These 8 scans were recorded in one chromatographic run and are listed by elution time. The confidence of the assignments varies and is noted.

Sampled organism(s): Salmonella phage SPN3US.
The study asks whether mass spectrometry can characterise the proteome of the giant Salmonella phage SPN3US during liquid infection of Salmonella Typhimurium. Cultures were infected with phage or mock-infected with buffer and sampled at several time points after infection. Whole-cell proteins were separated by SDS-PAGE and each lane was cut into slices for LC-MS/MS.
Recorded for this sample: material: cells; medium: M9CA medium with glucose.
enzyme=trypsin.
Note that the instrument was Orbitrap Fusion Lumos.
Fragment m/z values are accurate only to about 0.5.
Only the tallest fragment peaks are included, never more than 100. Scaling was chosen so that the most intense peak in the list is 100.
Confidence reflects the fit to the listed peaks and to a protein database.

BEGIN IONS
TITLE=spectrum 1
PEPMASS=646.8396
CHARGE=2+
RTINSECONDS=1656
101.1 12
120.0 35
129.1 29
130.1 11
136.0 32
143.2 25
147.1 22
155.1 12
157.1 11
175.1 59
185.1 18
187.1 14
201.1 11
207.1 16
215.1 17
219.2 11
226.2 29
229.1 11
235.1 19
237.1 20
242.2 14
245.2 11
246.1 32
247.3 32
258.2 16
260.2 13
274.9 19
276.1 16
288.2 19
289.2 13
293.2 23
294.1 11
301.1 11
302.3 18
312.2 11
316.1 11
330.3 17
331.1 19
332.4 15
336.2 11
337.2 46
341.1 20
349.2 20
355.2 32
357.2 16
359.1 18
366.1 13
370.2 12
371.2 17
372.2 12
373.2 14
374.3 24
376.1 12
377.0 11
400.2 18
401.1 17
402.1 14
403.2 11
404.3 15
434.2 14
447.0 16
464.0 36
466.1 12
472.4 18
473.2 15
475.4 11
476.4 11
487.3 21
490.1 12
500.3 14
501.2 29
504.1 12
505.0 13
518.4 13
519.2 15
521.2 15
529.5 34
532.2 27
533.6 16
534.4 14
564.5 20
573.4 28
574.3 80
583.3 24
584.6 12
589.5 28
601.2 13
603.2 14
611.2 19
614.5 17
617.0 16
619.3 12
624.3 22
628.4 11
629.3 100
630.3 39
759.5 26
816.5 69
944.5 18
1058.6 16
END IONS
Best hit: FSNQGK[Carbamidomethyl]SIQAR
Assignment confidence: 0.90
Bond coverage: 9 of 10
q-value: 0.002
Protein match: Uncharacterized protein (SPN3US_0054, G5DEE7)
Peak labels: 157.1 [y1-H2O] | 175.1 [y1] | 207.1 [a2] | 229.1 [y2-NH3] | 235.1 [b2] | 246.1 [y2] | 331.1 [b3-H2O] | 349.2 [b3] | 357.2 [y3-NH3] | 374.3 [y3] | 487.3 [y4] | 574.3 [y5] | 759.5 [y6] | 816.5 [y7] | 944.5 [y8] | 1058.6 [y9]

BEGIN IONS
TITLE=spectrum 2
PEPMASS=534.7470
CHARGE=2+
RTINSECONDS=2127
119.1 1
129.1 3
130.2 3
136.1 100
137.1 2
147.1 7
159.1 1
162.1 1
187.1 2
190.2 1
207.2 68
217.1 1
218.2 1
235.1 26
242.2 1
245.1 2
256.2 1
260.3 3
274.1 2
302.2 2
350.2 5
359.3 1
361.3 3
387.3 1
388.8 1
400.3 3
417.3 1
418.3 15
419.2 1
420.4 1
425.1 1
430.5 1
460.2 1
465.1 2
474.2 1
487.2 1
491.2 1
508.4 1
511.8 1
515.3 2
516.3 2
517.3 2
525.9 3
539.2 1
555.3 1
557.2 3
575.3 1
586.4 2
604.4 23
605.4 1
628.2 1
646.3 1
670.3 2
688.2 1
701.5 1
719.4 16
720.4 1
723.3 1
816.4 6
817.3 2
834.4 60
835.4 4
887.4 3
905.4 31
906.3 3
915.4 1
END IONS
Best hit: YADDAN[Deamidated]GTIK
Assignment confidence: 0.98
Bond coverage: 8 of 9
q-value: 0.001
Peak labels: 129.1 [y1-H2O] | 147.1 [y1] | 207.2 [a2] | 235.1 [b2] | 260.3 [y2] | 350.2 [b3] | 361.3 [y3] | 400.3 [y4-H2O] | 418.3 [y4] | 419.2 [y4 isotope] | 465.1 [b4] | 525.9 [p-H2O^2] | 586.4 [y6-H2O] | 604.4 [y6] | 605.4 [y6 isotope] | 719.4 [y7] | 720.4 [y7 isotope] | 816.4 [y8-H2O] | 817.3 [y8-H2O isotope] | 834.4 [y8] | 835.4 [y8 isotope] | 887.4 [y9-H2O] | 905.4 [y9] | 906.3 [y9 isotope]

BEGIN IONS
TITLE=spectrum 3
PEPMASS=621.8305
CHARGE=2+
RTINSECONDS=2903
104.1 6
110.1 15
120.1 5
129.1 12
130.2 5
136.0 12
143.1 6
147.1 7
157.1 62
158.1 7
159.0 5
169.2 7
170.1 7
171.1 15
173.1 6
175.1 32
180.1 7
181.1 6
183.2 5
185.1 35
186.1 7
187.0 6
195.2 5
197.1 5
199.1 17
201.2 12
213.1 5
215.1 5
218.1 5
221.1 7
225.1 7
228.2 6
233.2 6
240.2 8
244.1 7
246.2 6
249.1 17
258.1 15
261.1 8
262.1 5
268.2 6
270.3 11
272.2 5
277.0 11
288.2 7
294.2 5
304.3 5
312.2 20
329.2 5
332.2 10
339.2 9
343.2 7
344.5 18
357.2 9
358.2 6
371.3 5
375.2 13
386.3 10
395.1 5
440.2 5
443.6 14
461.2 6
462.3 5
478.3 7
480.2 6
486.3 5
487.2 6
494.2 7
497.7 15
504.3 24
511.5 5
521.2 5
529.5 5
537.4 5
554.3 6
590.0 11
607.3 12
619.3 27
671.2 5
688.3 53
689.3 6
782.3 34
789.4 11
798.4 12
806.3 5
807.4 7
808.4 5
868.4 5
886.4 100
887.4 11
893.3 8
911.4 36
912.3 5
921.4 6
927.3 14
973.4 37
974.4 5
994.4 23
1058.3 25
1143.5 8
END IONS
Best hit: VGLSPTPC[Carbamidomethyl]LE[Methyl]R
Assignment confidence: 0.75
Peak labels: 129.1 [a2] | 157.1 [b2] | 175.1 [y1] | 270.3 [b3] | 329.2 [a4] | 339.2 [b4-H2O] | 357.2 [b4] | 386.3 [y6-H2O^2] | 395.1 [y6^2] | 671.2 [y5-NH3] | 688.3 [y5] | 689.3 [y5 isotope] | 789.4 [y6] | 868.4 [y7-H2O] | 886.4 [y7] | 887.4 [y7 isotope] | 973.4 [y8] | 974.4 [y8 isotope] | 1143.5 [y10]

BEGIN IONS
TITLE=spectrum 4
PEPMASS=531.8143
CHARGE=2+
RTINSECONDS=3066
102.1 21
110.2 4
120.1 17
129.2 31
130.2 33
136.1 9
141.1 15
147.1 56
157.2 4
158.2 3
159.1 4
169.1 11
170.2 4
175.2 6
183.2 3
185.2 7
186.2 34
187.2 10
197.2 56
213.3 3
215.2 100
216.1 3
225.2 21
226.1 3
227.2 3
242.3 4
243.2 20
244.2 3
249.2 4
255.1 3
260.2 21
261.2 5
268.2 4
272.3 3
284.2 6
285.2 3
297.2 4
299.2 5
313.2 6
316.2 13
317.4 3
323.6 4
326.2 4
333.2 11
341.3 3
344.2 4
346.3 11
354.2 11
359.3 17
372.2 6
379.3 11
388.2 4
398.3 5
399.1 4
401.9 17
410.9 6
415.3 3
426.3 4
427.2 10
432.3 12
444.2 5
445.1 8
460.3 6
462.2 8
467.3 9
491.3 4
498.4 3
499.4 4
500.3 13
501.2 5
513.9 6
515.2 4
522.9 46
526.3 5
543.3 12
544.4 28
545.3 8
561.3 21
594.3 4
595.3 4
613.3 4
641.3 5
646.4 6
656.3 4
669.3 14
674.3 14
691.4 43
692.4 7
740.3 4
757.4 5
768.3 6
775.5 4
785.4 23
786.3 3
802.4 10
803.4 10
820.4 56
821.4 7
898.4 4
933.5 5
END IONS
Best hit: ELEFK[Carbamidomethyl]VIK
Assignment confidence: 0.90
Bond coverage: 7 of 7
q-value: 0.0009
Peak labels: 102.1 [a1] | 120.1 [F immonium] | 129.2 [y1-H2O] | 147.1 [y1] | 215.2 [a2] | 225.2 [b2-H2O] | 243.2 [b2] | 260.2 [y2] | 341.3 [y3-H2O] | 344.2 [a3] | 346.3 [y5^2] | 354.2 [b3-H2O] | 359.3 [y3] | 372.2 [b3] | 467.3 [y7^2] | 491.3 [a4] | 522.9 [p-H2O^2] | 544.4 [y4] | 545.3 [y4 isotope] | 691.4 [y5] | 692.4 [y5 isotope] | 775.5 [a6] | 785.4 [b6-H2O] | 820.4 [y6] | 821.4 [y6 isotope] | 898.4 [b7-H2O] | 933.5 [y7]

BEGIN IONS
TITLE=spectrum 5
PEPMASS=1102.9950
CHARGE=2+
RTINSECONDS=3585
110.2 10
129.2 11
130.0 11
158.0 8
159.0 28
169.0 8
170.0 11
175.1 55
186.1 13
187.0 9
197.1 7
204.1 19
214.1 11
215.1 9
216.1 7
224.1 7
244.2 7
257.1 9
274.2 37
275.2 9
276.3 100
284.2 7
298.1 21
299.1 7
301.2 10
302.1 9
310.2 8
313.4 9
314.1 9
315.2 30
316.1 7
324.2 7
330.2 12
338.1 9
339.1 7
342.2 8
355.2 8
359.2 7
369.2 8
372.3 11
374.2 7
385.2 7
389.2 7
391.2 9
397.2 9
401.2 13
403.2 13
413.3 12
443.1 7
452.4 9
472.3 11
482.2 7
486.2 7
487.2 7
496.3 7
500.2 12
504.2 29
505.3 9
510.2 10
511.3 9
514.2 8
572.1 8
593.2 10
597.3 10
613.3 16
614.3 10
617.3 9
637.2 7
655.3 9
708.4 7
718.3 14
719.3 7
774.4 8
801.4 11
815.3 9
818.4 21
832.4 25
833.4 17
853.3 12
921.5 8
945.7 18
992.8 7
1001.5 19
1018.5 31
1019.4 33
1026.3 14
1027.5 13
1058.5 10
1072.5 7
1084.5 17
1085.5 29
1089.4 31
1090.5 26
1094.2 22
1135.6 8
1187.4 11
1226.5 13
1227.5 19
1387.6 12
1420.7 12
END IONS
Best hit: WQGQC[Carbamidomethyl]SAC[Carbamidomethyl]HAWNTITEVR via the M+1 peak
Assignment confidence: 0.95
Bond coverage: 14 of 17
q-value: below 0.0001
Peak labels: 110.2 [H immonium] | 158.0 [y1-NH3] | 175.1 [y1] | 257.1 [y2-NH3] | 274.2 [y2] | 298.1 [b2-NH3] | 315.2 [b2] | 355.2 [b3-NH3] | 372.3 [b3] | 385.2 [y3-H2O] | 403.2 [y3] | 472.3 [a4] | 482.2 [b4-H2O] | 486.2 [y4-H2O] | 487.2 [y4-NH3] | 500.2 [b4] | 504.2 [y4] | 505.3 [y4 isotope] | 617.3 [y5] | 718.3 [y6] | 801.4 [b7-NH3] | 818.4 [b7] | 832.4 [y7] | 833.4 [y7 isotope] | 945.7 [y16^2] | 1001.5 [y8-NH3] | 1018.5 [y8] | 1072.5 [y9-NH3] | 1089.4 [y9] | 1090.5 [y9 isotope] | 1226.5 [y10]

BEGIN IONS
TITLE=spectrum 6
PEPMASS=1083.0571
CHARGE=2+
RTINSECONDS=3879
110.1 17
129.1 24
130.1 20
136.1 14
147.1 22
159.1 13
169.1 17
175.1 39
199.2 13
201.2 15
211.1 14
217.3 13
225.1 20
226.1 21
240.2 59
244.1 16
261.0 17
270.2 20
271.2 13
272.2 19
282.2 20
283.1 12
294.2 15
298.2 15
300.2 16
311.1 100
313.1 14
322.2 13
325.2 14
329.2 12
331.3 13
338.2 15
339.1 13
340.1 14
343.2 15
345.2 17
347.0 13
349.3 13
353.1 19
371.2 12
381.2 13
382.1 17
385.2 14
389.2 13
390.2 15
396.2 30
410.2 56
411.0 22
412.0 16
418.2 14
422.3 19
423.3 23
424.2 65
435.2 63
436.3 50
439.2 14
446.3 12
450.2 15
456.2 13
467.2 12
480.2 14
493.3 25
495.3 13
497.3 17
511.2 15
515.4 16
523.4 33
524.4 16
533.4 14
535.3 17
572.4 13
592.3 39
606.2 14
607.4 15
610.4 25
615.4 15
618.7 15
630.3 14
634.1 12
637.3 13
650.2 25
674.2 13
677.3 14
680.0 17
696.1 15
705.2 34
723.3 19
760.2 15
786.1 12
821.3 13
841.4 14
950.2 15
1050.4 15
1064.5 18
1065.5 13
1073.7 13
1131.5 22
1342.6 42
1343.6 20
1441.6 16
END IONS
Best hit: LPAAAVSIVPN[Deamidated]GFC[Carbamidomethyl]AETYKR
Assignment confidence: 0.75
Other candidates: LPAAAVSIVPNGFC[Carbamidomethyl]AETYKR via the M+1 peak - 0.15
The 1 Da shift has two readings: isotope or deamidation.
Peak labels under the best match: 136.1 [Y immonium] | 175.1 [y1] | 211.1 [b2] | 282.2 [b3] | 325.2 [a4] | 353.1 [b4] | 396.2 [a5] | 424.2 [b5] | 495.3 [a6] | 523.4 [b6] | 592.3 [b7-H2O] | 610.4 [b7] | 723.3 [b8] | 1131.5 [y9] | 1343.6 [y11]

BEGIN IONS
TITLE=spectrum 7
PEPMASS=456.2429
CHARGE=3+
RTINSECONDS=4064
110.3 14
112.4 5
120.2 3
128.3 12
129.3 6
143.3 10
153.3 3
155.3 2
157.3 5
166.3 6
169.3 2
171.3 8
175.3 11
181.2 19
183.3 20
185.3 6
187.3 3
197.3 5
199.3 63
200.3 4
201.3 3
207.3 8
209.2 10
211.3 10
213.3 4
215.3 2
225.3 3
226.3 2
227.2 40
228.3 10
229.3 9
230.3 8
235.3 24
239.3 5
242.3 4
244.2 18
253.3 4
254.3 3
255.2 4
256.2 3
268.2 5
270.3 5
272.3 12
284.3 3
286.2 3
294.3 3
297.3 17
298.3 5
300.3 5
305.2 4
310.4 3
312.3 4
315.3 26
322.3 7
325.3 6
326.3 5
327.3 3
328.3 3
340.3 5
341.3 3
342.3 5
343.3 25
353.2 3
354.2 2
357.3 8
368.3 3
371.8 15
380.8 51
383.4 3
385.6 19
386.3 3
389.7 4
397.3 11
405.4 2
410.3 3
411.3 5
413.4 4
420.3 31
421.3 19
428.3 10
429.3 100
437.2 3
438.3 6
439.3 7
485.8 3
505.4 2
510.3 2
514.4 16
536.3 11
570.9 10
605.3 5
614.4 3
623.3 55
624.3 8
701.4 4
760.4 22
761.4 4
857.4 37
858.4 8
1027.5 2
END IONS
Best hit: [Delta:H(2)C(2)]-EALGLPHSDVFR
Assignment confidence: 0.85
Bond coverage: 9 of 11
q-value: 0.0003
Peak labels: 110.3 [H immonium] | 175.3 [y1] | 199.3 [a2 or b4^2] | 211.3 [y3^2] | 227.2 [b2] | 305.2 [y2-NH3] | 340.3 [b3] | 343.3 [y9^3] | 371.8 [y6-H2O^2] | 380.8 [y6^2] | 397.3 [b4] | 420.3 [y7-H2O^2] | 421.3 [y3] | 429.3 [y7^2] | 485.8 [y8^2] | 510.3 [b5] | 514.4 [y9^2 or b10-H2O^2] | 536.3 [y4] | 570.9 [y10^2] | 605.3 [y5-H2O] | 623.3 [y5] | 624.3 [y5 isotope] | 760.4 [y6] | 761.4 [y6 isotope] | 857.4 [y7] | 858.4 [y7 isotope]

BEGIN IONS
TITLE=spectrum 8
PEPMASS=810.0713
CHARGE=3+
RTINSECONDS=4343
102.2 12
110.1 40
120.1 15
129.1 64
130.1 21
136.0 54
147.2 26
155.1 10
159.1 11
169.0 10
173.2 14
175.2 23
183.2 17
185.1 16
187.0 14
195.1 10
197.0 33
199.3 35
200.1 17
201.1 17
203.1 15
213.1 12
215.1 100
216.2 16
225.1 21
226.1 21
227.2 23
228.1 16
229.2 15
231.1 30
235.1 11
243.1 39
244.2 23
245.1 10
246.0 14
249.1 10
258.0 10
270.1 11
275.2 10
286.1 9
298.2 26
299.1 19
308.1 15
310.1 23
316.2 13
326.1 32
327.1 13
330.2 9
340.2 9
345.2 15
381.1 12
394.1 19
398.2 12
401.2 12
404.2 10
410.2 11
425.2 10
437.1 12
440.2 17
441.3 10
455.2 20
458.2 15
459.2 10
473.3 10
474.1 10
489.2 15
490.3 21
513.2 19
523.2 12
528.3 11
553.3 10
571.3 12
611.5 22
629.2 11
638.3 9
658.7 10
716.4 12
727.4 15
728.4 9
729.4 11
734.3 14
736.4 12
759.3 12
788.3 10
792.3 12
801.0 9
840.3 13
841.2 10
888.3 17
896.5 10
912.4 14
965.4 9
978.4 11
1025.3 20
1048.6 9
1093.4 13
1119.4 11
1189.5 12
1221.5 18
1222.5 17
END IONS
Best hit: EITEYLTDKLPVHEC[Carbamidomethyl]AFAYK via the M+1 peak
Assignment confidence: 0.99
Bond coverage: 12 of 19
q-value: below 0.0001
Peak labels: 110.1 [H immonium] | 120.1 [F immonium] | 129.1 [y1-H2O] | 136.0 [Y immonium] | 147.2 [y1] | 215.1 [a2] | 243.1 [b2] | 310.1 [y2] | 316.2 [a3] | 326.1 [b3-H2O] | 381.1 [y3] | 455.2 [b4-H2O] | 473.3 [b4] | 528.3 [y4] | 611.5 [y10^2] | 759.3 [y6] | 888.3 [y7] | 896.5 [y15^2] | 965.4 [b8] | 1025.3 [y8] | 1093.4 [b9 or y18^2] | 1221.5 [y10] | 1222.5 [y10 isotope]